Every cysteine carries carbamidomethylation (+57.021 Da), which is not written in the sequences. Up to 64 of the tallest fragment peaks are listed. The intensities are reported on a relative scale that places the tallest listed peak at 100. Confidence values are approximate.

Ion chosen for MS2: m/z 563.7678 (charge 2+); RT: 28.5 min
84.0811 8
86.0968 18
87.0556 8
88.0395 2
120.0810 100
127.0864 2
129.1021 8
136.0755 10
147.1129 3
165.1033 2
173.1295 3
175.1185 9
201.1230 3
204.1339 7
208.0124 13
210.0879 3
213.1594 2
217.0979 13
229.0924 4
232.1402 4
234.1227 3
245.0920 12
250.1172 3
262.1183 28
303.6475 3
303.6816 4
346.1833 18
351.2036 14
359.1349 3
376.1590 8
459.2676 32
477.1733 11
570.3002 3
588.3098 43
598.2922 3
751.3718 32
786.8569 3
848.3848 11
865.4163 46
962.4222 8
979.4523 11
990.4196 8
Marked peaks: y1 +R (175.1185); y2 +G (232.1402); y3 +N (346.1833); y4 +I (459.2676); y5 +E (588.3098); y6 +Y (751.3718); y7 +N (865.4163); y8 +N (979.4523); b2 +FN (262.1183); b3 +N (376.1590); y5-H2O (570.3002); y7-NH3 (848.3848); b2-NH3 (245.0920); b3-NH3 (359.1349); a2 (234.1227); internal NN (229.0924); L/I immonium (86.0968); N immonium (87.0556); F immonium (120.0810); Y immonium (136.0755)
Ranked matches:
* FNNYEINGR | 0.80
* FNNYELNGR | 0.15

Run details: Sample from Burkholderia sp. H5.7(2011). Conditions of this sample: strain: SRS-46; genome: SAMN08567954; material: cells; treatment: untreated (no uranium); dose: 0 µM uranium; time: 1 day; medium: 4 M medium with 0.04% yeast extract. The sample was digested using trypsin. Tandem mass spectra were obtained on Q Exactive.